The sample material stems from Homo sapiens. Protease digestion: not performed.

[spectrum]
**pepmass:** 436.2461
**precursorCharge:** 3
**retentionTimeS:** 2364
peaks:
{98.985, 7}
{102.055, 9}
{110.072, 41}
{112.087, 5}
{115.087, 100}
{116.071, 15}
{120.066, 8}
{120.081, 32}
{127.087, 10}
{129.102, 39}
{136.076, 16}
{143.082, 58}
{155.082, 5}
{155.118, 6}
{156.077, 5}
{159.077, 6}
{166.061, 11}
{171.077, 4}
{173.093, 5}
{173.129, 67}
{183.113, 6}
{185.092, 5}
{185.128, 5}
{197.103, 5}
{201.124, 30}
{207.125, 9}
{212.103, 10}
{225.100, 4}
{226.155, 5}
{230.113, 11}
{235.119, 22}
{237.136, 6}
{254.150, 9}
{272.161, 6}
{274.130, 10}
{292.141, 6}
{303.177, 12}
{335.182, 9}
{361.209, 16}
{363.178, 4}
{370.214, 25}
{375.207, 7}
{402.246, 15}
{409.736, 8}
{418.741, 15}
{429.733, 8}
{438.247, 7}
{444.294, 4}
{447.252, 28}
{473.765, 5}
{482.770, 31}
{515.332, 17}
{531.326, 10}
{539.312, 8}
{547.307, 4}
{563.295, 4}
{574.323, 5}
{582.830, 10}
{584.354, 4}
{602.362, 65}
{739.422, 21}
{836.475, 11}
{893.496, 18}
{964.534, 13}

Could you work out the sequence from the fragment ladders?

Precursor m/z 436.2461 at 3+ works out to 1305.716 Da neutral mass.

y series, read from the C-terminus, starting from water plus a proton (19.018):
y(n) 303.177: +284.159 = maybe Q + R; order not shown
y(n) 402.246: +99.069 = V
y(n) 515.332: +113.086 = L/I
y(n) 602.362: +87.030 = S
y(n) 739.422: +137.060 = H
y(n) 836.475: +97.053 = P
y(n) 893.496: +57.021 = G
y(n) 964.534: +71.038 = A
The last y ion falls 342.19 short of MH+, which corresponds to maybe R + W; order not shown

b series from the N-terminal end, starting value H+ (1.007):
b2 143.082: +142.075 = perhaps A + A
b3 230.113: +87.031 = S

The complement of y 964.534 lies 113.08 from b 230.113: L/I

From these steps alone: <gap 142.075>SLAGPHSLV<gap 284.159>. Leu and Ile weigh the same, so both are written L.

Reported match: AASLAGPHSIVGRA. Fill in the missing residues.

AA weighs 142.074, for the gap of 142.075.
GRA weighs 284.160, for the gap of 284.159.
Calculated mass 1305.715 Da; observed 1305.716 Da.

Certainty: 99%
Assigned peaks:
303.177 y(3)
402.246 y(4)
515.332 y(5)
602.362 y(6)
739.422 y(7)
370.214 y(7)++
836.475 y(8)
418.741 y(8)++
893.496 y(9)
447.252 y(9)++
964.534 y(10)
482.770 y(10)++
539.312 y(11)++
582.830 y(12)++
143.082 b(2)
230.113 b(3)
584.354 y(6)-H2O
361.209 y(7)-H2O++
409.736 y(8)-H2O++
438.247 y(9)-H2O++
473.765 y(10)-H2O++
212.103 b(3)-H2O
115.087 a(2)
127.087 int(GP-CO)
155.082 int(GP)
159.077 int(AS)
173.129 int(SL-CO)
183.113 int(SL-H2O)
185.128 int(LA)
197.103 int(HS-CO)
201.124 int(SL)
207.125 int(PH-CO)
225.100 int(HS)
235.119 int(PH)
254.150 int(ASL-H2O)
272.161 int(ASL)
292.141 int(GPH)
363.178 int(AGPH)
110.072 imm. H
112.087 imm. R-NH3